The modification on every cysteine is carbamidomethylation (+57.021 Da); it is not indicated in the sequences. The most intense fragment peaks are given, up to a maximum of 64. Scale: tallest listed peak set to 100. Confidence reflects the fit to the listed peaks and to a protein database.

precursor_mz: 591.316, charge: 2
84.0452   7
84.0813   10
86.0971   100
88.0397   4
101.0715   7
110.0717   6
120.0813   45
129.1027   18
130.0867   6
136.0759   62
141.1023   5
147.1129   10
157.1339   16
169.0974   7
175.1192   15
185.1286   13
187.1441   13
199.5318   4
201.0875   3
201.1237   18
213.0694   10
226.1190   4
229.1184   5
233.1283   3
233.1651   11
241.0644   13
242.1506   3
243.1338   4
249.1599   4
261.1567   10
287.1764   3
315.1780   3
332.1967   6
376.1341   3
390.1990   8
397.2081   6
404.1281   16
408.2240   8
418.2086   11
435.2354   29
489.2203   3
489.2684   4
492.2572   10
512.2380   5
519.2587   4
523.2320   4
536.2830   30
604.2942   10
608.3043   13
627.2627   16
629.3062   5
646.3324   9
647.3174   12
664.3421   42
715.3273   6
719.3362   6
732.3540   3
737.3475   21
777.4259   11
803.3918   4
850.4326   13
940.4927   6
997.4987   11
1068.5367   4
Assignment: LAFLEAEFNK
Estimated confidence: 99%
Other contenders: -
Formula: C56H84N12O16 | Matched intensity: 41% | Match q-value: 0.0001 | Observed mass: 1180.617 Da
Matched peaks:
- 86.0971: imm. L/I
- 120.0813: imm. F
- 737.3475: y6
- 129.1027: y1-H2O
- 157.1339: a2
- 608.3043: y5
- 185.1286: b2
- 850.4326: y7
- 997.4987: y8
- 261.1567: y2
- 84.0813: imm. K-NH3
- 147.1129: y1
- 408.2240: y3
- 84.0452: imm. E-H2O
- 130.0867: y1-NH3
- 719.3362: y6-H2O
- 332.1967: b3
- 1068.5367: y9
- 519.2587: y4-H2O

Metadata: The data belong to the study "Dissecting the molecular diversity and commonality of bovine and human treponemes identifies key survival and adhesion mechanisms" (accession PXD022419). Experimental condition: organism: Treponema phagedenis; material: cell pellet. Protease: trypsin. MS/MS acquired on Q Exactive.